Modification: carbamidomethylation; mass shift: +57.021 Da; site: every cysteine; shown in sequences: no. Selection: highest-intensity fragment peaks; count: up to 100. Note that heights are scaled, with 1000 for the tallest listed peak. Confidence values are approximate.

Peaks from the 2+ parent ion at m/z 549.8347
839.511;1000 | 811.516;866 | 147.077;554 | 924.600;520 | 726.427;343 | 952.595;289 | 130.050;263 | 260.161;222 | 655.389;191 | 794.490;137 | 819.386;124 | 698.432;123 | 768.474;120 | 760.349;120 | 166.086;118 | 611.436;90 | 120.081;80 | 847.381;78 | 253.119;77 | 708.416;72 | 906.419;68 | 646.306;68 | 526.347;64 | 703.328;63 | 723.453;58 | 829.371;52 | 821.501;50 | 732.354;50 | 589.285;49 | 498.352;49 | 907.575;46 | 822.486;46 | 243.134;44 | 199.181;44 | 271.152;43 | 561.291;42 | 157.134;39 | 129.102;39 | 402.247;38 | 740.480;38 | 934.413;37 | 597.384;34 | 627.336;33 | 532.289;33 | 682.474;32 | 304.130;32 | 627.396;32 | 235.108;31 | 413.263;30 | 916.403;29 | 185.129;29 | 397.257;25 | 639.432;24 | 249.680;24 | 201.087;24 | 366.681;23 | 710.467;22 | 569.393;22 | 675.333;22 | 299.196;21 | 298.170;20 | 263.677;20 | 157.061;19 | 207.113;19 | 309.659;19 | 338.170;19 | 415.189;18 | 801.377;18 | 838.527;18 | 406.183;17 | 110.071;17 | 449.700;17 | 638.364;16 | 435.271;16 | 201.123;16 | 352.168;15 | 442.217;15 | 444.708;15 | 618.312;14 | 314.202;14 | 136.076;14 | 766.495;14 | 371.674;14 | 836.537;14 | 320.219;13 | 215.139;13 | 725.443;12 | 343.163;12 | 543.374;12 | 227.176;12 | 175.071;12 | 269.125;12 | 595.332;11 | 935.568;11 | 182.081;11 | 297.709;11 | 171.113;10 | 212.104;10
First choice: RKQIEALIQ, 99%
Modifications: none
Precursor error: -0.8 ppm
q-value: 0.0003
Protein match: DNA-directed RNA polymerases I and III subunit RPAC1 (rpac-40, Q9UAY9)
Residues whose order the peaks leave open: R1-Q3
Fragment assignments: 130.050 -> y1-NH3 | 147.077 -> y1 | 157.134 -> int AL-CO | 185.129 -> int AL | 199.181 -> int LI-CO | 201.087 -> int EA | 227.176 -> int LI | 243.134 -> y2-NH3 | 260.161 -> y2 | 263.677 -> b4++ | 413.263 -> b3 | 498.352 -> a4 | 526.347 -> b4 | 627.396 -> a5 | 638.364 -> b5-NH3 | 655.389 -> b5 | 698.432 -> a6 | 708.416 -> b6-H2O | 726.427 -> b6 | 811.516 -> a7 | 821.501 -> b7-H2O | 822.486 -> b7-NH3 | 839.511 -> b7 | 924.600 -> a8 | 935.568 -> b8-NH3 | 952.595 -> b8

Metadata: The material is from Caenorhabditis elegans. Sample details: strain: syp-4::ha(ie29); gfp::cosa-1(meIs8); genotype: HA-tagged SYP-4, GFP-tagged COSA-1; material: meiotic nuclei from germline; time: young adult (48 hours after L1); medium: peptone-enriched nematode growth medium with E. coli OP50; treatment: bait: anti-HA antibody (SYP-4::HA); extract: anti-HA immunoprecipitation, in-gel digestion. Protein cleavage by chymotrypsin.